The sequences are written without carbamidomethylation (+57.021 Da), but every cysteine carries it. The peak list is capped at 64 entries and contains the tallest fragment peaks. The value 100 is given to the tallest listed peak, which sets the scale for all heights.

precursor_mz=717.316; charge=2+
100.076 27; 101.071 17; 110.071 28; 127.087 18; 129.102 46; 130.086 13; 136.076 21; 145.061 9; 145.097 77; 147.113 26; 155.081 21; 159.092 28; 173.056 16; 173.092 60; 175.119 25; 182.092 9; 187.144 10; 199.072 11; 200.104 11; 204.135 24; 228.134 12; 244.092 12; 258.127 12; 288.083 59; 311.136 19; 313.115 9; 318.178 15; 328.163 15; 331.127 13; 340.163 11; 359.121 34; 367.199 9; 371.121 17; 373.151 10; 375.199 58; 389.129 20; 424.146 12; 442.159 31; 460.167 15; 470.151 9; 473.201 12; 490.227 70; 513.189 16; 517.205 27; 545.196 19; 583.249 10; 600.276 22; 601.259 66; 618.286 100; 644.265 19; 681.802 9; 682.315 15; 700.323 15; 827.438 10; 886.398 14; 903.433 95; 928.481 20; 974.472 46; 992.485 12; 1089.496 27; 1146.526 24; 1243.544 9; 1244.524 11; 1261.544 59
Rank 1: ATN[Deamidated]GDAWVQDGNGK [99%]
Modifications: deamidation on N3
Formula: C59H88N18O24
Calculated monoisotopic mass: 1432.6219 Da
Intensity explained: 74%
Cleavages seen: 12 of 13
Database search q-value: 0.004
Precursor neutral mass: 1432.617 Da
Order not fixed by the main ion series: W7-V8
Marked peaks:
100.076 27 [n/a]; 101.071 17 [imm(Q)]; 110.071 28 [n/a]; 127.087 18 [n/a]; 129.102 46 [y(1)-H2O]; 130.086 13 [y(1)-NH3]; 136.076 21 [n/a]; 145.061 9 [int. N[Deamidated]G-CO]; 145.097 77 [a(2)]; 147.113 26 [y(1)]; 155.081 21 [b(2)-H2O]; 159.092 28 [imm(W)]; 173.056 16 [int. N[Deamidated]G]; 173.092 60 [b(2)]; 175.119 25 [n/a]; 182.092 9 [n/a]; 187.144 10 [n/a]; 199.072 11 [n/a]; 200.104 11 [n/a]; 204.135 24 [y(2)]; 228.134 12 [int. VQ]; 244.092 12 [int. QD]; 258.127 12 [n/a]; 288.083 59 [int. N[Deamidated]GD]; 311.136 19 [n/a]; 313.115 9 [n/a]; 318.178 15 [y(3)]; 328.163 15 [n/a]; 331.127 13 [n/a]; 340.163 11 [n/a]; 359.121 34 [int. N[Deamidated]GDA]; 367.199 9 [n/a]; 371.121 17 [n/a]; 373.151 10 [int. DAW]; 375.199 58 [y(4)]; 389.129 20 [int. TN[Deamidated]GD]; 424.146 12 [n/a]; 442.159 31 [b(5)-H2O]; 460.167 15 [b(5)]; 470.151 9 [n/a]; 473.201 12 [y(5)-NH3]; 490.227 70 [y(5)]; 513.189 16 [b(6)-H2O]; 517.205 27 [n/a]; 545.196 19 [n/a]; 583.249 10 [n/a]; 600.276 22 [y(6)-H2O]; 601.259 66 [y(6)-NH3]; 618.286 100 [y(6)]; 644.265 19 [n/a]; 681.802 9 [y(13)++]; 682.315 15 [n/a]; 700.323 15 [y(7)-NH3]; 827.438 10 [n/a]; 886.398 14 [y(8)-NH3]; 903.433 95 [y(8)]; 928.481 20 [n/a]; 974.472 46 [y(9)]; 992.485 12 [n/a]; 1089.496 27 [y(10)]; 1146.526 24 [y(11)]; 1243.544 9 [y(12)-H2O]; 1244.524 11 [y(12)-NH3]; 1261.544 59 [y(12)]

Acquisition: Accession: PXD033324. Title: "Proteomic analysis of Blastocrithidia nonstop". Proteomic analysis of the trypanosomatid Blastocrithidia nonstop (strain p57), which uses an unusual genetic code, was carried out to confirm that in-frame stop codons are translated. there are no comparison groups. Proteolytic enzyme: trypsin. The spectra come from LTQ Orbitrap Elite, and fragmentation was by HCD.